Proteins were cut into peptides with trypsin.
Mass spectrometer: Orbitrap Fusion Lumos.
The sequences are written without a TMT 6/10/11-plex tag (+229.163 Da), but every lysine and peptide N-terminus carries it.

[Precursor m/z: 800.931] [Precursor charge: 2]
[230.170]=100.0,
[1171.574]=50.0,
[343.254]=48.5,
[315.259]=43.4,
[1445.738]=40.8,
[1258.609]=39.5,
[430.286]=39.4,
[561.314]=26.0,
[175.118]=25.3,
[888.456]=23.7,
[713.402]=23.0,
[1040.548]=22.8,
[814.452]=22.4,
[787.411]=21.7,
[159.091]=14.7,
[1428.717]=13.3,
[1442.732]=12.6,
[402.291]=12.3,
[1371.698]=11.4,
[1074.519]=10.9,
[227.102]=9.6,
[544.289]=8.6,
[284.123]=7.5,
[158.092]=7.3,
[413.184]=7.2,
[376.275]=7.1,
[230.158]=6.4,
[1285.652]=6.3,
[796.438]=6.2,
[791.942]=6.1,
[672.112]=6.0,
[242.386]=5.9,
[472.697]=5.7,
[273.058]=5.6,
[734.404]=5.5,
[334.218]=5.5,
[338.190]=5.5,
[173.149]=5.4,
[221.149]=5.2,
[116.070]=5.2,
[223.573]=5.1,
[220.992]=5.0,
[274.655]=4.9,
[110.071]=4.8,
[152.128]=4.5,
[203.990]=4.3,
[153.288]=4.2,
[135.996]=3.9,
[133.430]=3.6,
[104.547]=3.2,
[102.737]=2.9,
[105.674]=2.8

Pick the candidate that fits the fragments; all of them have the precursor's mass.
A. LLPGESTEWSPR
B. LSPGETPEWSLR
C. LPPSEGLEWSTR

Which one? B, LSPGETPEWSLR.

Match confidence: almost certain, 99%
Identified fragments:
y1-NH3 158.09
Imm-W 159.09
y1 175.12
PE internal 227.10
tag ion 230.17
PGE internal 284.12
a1 315.26
b1 343.25
a2 402.29
PEW internal 413.18
b2 430.29
y4-NH3 544.29
y4 561.31
b5 713.40
y6 787.41
b6-H2O 796.44
b6 814.45
y7 888.46
b8 1040.55
y9 1074.52
y10 1171.57
y11 1258.61